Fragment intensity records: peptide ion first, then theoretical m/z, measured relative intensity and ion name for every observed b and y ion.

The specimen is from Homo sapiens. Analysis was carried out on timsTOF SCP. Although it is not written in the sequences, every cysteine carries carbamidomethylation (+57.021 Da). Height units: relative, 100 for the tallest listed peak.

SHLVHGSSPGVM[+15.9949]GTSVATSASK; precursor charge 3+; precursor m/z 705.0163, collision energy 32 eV
305.182 47 y3
338.182 51 b3
392.214 43 y4
493.262 21 y5
528.255 57 y11(2+)
529.773 57 b11(2+)
564.299 46 y6
574.310 59 b5
603.290 58 b12(2+)
654.827 52 y14(2+)
682.325 82 b14(2+)
698.343 100 y15(2+)
750.399 27 y8
805.395 42 b8
908.468 28 y10
959.469 37 b10
1055.504 20 y11
1058.538 34 b11

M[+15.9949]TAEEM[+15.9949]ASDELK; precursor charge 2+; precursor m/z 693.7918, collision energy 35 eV
249.090 100 b2
260.197 100 y2
320.127 56 b3
389.239 37 y3
449.170 87 b4
578.213 44 b5
591.298 77 y5
662.336 67 y6
725.248 69 b6
938.414 59 y8
1067.456 56 y9
1127.387 10 b10
1138.493 52 y10
1239.541 50 y11

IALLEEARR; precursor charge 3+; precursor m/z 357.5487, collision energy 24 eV
266.154 7 y4(2+)
298.213 9 b3
330.675 3 y5(2+)
387.217 29 y6(2+)
402.257 14 y3
443.759 43 y7(2+)
479.277 100 y8(2+)
531.300 10 y4
660.342 14 y5
773.426 12 y6

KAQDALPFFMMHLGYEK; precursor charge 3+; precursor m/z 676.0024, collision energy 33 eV
328.198 40 b3
373.695 100 y6(2+)
496.240 66 y4
504.736 60 y8(2+)
509.771 75 b9(2+)
514.262 37 b5
575.292 73 b10(2+)
578.270 60 y9(2+)
609.324 54 y5
627.346 72 b6
700.331 60 y11(2+)
709.341 66 b12(2+)
746.383 52 y6
765.883 44 b13(2+)
792.391 68 y13(2+)
849.905 91 y14(2+)
871.467 37 b8
877.424 23 y7
940.447 40 b16(2+)
1008.464 15 y8
1018.536 61 b9
1149.576 73 b10
1155.533 48 y9

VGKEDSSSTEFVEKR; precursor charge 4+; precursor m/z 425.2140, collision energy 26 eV
339.700 85 y5(2+)
432.257 62 y3
454.745 87 y7(2+)
531.325 58 y4
584.262 93 b11(2+)
585.293 80 y10(2+)
616.294 100 b6
633.796 7 b12(2+)
678.393 90 y5
703.326 30 b7
807.436 65 y6
995.516 75 y8

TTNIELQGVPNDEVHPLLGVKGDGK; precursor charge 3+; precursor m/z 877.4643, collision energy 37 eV
317.146 57 b3
430.230 92 b4
492.298 39 y10(2+)
504.278 37 y5
559.272 49 b5
560.827 16 y11(2+)
660.367 44 y7
672.356 54 b6
800.415 47 b7
824.402 68 b15(2+)
837.944 59 y16(2+)
857.436 32 b8
887.478 100 y17(2+)
915.989 57 y18(2+)
956.505 60 b9
980.018 53 y19(2+)
983.588 35 y10
1036.560 29 y20(2+)
1101.082 47 y21(2+)
1156.616 48 b22(2+)
1157.624 41 y22(2+)
1214.645 41 y23(2+)

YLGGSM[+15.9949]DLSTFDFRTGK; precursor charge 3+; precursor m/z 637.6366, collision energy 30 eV
435.727 9 y7(2+)
586.309 64 y10(2+)
608.352 39 y5
723.378 85 y6
760.856 100 y13(2+)
789.367 95 y14(2+)
817.878 84 y15(2+)
940.408 9 b9
1058.526 54 y9

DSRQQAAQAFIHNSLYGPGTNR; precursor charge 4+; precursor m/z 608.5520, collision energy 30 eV
272.646 64 y5(2+)
359.167 40 b3
379.183 68 b7(2+)
390.210 81 y3
443.212 75 b8(2+)
447.231 75 y4
544.284 93 y5
601.305 98 y6
608.297 100 y11(2+)
608.807 96 b11(2+)
615.284 84 b5
686.322 54 b6
738.373 15 y13(2+)
757.359 50 b7
764.369 35 y7
773.892 61 y14(2+)
777.874 71 b14(2+)
834.416 53 b15(2+)
837.921 82 y15(2+)
873.440 75 y16(2+)
915.948 68 b16(2+)
944.458 83 b17(2+)
1078.528 55 y10
1103.523 55 b10
1216.607 67 b11

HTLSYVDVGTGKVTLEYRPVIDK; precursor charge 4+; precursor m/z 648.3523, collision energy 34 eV
239.114 75 b2
262.140 60 y2
375.224 53 y3
439.230 46 b4
445.758 70 y7(2+)
571.345 38 y5
602.293 40 b5
666.880 100 y11(2+)
701.362 26 b6
730.927 71 y12(2+)
759.438 38 y13(2+)
809.962 74 y14(2+)
816.389 57 b7
838.473 88 y15(2+)
890.509 40 y7
915.457 41 b8
945.520 75 y17(2+)
972.479 20 b9
1120.102 64 y20(2+)

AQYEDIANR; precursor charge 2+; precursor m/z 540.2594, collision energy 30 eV
200.103 16 b2
289.162 15 y2
360.199 15 y3
363.166 10 b3
473.283 65 y4
588.310 80 y5
607.236 10 b5
717.353 70 y6
720.320 8 b6
791.357 13 b7
880.416 100 y7
1008.474 7 y8

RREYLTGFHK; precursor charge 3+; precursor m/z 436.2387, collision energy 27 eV
284.172 40 y2
313.210 27 b2
410.227 50 b6(2+)
431.240 37 y3
438.738 59 b7(2+)
488.262 22 y4
512.272 100 b8(2+)
580.802 85 b9(2+)
589.309 29 y5
605.315 41 b4
702.393 13 y6
865.457 43 y7

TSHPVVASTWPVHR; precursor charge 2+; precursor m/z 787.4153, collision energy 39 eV
312.178 59 y2
326.146 100 b3
423.199 42 b4
508.299 16 y4
522.267 54 b5
621.336 42 b6
692.373 5 b7
694.378 55 y5
779.405 38 b8
795.426 39 y6
880.452 10 b9
882.458 40 y7
953.495 58 y8
1052.564 41 y9
1151.632 25 y10
1248.685 21 y11

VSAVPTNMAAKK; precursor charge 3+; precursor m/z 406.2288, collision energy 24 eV
258.145 57 b3
275.208 100 y2
346.245 31 y3
417.282 42 y4
430.737 59 y8(2+)
454.266 41 b5
480.271 63 y9(2+)
515.789 15 y10(2+)
548.323 28 y5
662.365 40 y6
669.357 25 b7
763.413 50 y7
860.466 43 y8
959.534 40 y9